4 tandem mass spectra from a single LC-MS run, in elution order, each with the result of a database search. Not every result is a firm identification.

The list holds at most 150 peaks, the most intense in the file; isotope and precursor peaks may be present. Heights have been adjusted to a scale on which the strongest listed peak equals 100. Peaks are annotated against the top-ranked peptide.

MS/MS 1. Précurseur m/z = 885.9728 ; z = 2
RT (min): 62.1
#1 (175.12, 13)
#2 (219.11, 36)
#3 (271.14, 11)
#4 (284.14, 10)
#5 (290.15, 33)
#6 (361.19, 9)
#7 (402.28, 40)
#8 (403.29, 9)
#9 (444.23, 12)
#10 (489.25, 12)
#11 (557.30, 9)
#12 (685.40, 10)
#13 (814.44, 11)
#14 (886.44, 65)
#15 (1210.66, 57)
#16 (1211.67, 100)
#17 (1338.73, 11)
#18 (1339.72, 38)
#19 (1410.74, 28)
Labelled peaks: 402.28 -> y3 +VRK; 685.40 -> y6 +APD; 814.44 -> y7 +E; 557.30 -> y9++ +WL; 1210.66 -> y10 +P; 1338.73 -> y12 +GA; 219.11 -> b2 +FA; 290.15 -> b3 +A; 361.19 -> b4 +A; 489.25 -> b6 +AG; 271.14 -> internal AAAG; 284.14 -> internal PW; 403.29 -> y3 M+1; 1211.67 -> y10 M+1
Proposed peptide: FAAAAGAPWLEAPDVRK with an M+1 precursor
Reliability: 99%
PTMs: none; Backbone bonds with an ion: 10 of 16; Precursor neutral mass: 1769.931 Da (M+1 peak)

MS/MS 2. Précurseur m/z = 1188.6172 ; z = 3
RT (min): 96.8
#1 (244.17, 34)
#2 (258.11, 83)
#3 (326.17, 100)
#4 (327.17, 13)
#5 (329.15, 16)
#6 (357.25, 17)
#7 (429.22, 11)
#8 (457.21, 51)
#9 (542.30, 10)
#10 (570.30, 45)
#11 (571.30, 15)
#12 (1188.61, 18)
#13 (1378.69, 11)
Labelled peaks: 244.17 -> y2 +PK; 357.25 -> y3 +L; 258.11 -> b3 +DAA; 329.15 -> b4 +A; 326.17 -> internal PLD; 457.21 -> internal PLDM; 570.30 -> internal PLDML; 327.17 -> internal PLD M+1; 571.30 -> internal PLDML M+1
Proposed peptide: DAAAPLDMLPAASPSLTTGGTAGAPEADRLAVTDLPK with an M+2 precursor
Reliability: 60%
Alternative assignments: anything else - 40%
Precursor neutral mass: 3562.830 Da (M+2 peak)

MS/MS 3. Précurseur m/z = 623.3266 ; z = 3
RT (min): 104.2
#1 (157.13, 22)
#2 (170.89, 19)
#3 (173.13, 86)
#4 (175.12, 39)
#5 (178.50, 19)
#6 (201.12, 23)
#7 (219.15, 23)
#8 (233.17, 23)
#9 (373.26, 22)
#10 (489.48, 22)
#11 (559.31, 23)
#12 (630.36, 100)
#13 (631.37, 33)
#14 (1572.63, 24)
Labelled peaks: 175.12 -> y1 +R; 373.26 -> y3 +VV; 559.31 -> y5 +AD; 630.36 -> y6 +A; 201.12 -> b2 +SL; 173.13 -> a2
Proposed peptide: SLGEFVETNFLAADVVR with an M+1 precursor
Reliability: 90%
PTMs: none; Backbone bonds with an ion: 5 of 16; Precursor neutral mass: 1866.958 Da (M+1 peak)

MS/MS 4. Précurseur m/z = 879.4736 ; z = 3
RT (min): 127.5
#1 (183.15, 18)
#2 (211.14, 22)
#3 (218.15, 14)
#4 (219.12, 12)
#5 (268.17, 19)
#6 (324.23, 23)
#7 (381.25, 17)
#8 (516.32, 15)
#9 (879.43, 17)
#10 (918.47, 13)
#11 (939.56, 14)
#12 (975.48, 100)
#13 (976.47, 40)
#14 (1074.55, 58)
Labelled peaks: 218.15 -> y2 +AK; 516.32 -> y6; 975.48 -> y11; 1074.55 -> y12 +V; 268.17 -> b3 +GIP; 381.25 -> b4 +L; 183.15 -> internal IP-CO; 211.14 -> internal IP; 324.23 -> internal IPL; 976.47 -> y11 M+1
Proposed peptide: GIPLLFLQNITGFM(ox)VGSDAEAGGIAK with an M+1 precursor
Reliability: 55%
Alternative assignments: anything else - 45%
Precursor neutral mass: 2635.399 Da (M+1 peak)

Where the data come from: Sample species: Microbacterium sp. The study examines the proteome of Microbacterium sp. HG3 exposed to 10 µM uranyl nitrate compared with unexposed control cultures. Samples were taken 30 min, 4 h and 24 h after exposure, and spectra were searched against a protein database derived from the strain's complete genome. Conditions of this sample: strain: HG3. Proteins were proteolysed with trypsin. MS used: Q Exactive HF.